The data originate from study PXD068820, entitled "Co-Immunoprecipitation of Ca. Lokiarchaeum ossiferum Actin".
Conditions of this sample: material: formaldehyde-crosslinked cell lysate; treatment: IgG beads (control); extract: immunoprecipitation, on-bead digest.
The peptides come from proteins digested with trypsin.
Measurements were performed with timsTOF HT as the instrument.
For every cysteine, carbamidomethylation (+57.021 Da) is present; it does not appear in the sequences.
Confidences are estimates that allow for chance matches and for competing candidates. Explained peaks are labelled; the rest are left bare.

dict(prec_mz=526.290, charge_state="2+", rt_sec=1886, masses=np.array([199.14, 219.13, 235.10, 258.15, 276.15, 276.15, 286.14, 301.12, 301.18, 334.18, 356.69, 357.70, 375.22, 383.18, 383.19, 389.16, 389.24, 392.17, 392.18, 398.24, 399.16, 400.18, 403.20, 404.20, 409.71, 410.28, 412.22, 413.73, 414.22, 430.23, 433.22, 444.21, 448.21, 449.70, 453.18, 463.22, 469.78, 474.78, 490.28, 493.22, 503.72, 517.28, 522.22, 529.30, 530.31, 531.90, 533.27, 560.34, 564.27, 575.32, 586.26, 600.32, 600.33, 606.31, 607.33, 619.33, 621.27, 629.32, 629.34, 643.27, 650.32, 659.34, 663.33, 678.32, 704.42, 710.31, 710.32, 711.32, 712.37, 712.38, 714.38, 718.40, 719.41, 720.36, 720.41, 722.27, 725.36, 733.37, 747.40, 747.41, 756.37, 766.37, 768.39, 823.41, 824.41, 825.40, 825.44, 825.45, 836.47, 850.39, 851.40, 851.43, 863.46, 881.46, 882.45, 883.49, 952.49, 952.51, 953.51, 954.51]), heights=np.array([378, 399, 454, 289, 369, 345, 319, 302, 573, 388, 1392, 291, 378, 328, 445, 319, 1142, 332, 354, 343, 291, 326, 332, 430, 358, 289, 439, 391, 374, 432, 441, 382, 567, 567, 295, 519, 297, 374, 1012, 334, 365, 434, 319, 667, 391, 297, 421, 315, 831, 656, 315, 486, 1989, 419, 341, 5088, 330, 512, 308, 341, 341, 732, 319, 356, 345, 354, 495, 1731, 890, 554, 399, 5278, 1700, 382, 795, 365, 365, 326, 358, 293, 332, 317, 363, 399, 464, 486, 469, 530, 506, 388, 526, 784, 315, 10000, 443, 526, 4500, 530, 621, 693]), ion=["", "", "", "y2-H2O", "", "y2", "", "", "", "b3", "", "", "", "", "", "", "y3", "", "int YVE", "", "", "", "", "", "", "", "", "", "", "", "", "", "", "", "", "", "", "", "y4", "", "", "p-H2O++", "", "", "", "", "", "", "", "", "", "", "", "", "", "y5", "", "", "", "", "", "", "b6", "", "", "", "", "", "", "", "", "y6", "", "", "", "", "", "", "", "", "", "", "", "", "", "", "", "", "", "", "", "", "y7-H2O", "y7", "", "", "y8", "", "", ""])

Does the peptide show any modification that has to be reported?
No, none.

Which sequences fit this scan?
  VAYVETLEK, probability 99%